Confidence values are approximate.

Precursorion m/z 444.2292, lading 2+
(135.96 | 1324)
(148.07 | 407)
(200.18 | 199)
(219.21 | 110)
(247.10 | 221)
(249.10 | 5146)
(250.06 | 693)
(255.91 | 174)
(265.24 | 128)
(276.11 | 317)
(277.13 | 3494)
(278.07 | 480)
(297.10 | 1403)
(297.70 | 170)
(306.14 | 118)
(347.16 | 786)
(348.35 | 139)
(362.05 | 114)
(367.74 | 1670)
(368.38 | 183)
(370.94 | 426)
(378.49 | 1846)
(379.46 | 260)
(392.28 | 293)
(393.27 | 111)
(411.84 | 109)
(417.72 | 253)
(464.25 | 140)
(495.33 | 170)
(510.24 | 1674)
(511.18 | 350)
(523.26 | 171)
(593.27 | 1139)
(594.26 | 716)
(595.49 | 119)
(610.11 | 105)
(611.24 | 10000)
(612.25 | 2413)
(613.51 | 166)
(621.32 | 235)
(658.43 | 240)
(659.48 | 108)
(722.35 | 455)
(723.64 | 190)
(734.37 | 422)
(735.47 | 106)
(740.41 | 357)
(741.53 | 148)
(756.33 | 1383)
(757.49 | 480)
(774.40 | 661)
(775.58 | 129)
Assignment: LYTYAKE (0.99)
Modifications: none
Formula: C42H62N8O13
Theoretical neutral mass: 886.4436 Da
Cleavages seen: 6 of 6
Protein match: Probable pyridoxal 5'-phosphate synthase subunit PDX1 (snz1, O14027)
Taxon: Schizosaccharomyces pombe
Fragment ions:
- 135.96: immonium Y
- 148.07: y1+
- 249.10: a2+
- 276.11: y2+
- 277.13: b2+
- 297.10: y5-H2O++
- 347.16: y3+
- 510.24: y4+
- 511.18: y4+ iso1
- 593.27: y5-H2O+
- 611.24: y5+
- 722.35: b6-H2O+
- 740.41: b6+
- 741.53: b6+ iso1
- 756.33: y6-H2O+
- 757.49: y6-H2O+ iso1
- 774.40: y6+
- 775.58: y6+ iso1

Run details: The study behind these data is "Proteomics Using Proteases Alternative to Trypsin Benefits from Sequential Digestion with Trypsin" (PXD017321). The sample derives from Schizosaccharomyces pombe OY26. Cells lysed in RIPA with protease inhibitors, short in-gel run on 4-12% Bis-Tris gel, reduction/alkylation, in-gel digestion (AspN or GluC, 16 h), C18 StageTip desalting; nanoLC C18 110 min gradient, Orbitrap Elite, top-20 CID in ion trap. The sample: strain: oy26; material: whole cell lysate; extract: in-gel digest with GluC. The enzyme used for digestion was Glu-C. These are CID spectra acquired on LTQ Orbitrap Elite. The fragment scans are low resolution (about ±0.5 m/z).